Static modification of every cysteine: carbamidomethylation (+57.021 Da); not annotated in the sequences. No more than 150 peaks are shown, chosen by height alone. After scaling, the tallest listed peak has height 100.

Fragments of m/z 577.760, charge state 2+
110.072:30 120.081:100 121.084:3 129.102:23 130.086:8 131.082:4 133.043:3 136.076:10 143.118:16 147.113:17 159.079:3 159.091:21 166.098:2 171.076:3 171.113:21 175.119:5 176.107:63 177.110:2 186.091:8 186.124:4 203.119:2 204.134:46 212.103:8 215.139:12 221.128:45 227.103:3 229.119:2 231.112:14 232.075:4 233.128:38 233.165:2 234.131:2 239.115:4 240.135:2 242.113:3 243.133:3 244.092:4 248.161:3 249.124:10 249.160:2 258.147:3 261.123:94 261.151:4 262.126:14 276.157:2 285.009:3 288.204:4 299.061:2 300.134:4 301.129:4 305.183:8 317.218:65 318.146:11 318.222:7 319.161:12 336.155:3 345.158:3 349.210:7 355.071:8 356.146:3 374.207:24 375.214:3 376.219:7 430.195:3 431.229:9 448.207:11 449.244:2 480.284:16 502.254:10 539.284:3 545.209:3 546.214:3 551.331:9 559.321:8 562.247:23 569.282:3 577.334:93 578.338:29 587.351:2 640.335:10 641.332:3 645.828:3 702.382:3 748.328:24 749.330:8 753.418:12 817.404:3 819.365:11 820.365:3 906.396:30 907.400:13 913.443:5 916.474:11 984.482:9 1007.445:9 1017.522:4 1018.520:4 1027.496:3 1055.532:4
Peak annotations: 147.113: y1 +K; 204.134: y2 +G; 319.161: y3 +D; 448.207: y4 +E; 562.247: y5 +N; 748.328: y6 +W; 819.365: y7 +A; 906.396: y8 +S; 1007.445: y9 +T; 249.124: b2 +FT; 336.155: b3 +S; 129.102: y1-H2O; 130.086: y1-NH3; 186.124: y2-H2O; 430.195: y4-H2O; 231.112: b2-H2O; 318.146: b3-H2O; 221.128: a2; 345.158: internal-SAW; 120.081: imm F; 159.091: imm W; 121.084: imm F iso1; 749.330: y6 iso1; 820.365: y7 iso1; 907.400: y8 iso1
Proposed sequence: FTSAWNEDGK 99%
Modified residues: none; Calculated monoisotopic mass: 1153.5040 Da; Bonds covered: 9 of 9; Organism: Solanum lycopersicum; Neutral mass: 1153.505 Da
Probably co-isolated: VAACLTYATGK (2+, m/z 577.80): 171.113: b2; 305.183: y3; 376.219: y4; 539.284: y5; 640.335: y6; 753.418: y7; 913.443: y8; 984.482: y9

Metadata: The sample was prepared from Solanum lycopersicum. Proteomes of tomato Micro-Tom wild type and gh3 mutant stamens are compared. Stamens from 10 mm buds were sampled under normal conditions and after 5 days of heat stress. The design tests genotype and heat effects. Experimental condition: strain: Micro-Tom; material: stamens from 10 mm floral buds. Digested with trypsin. The spectra were recorded on Q Exactive.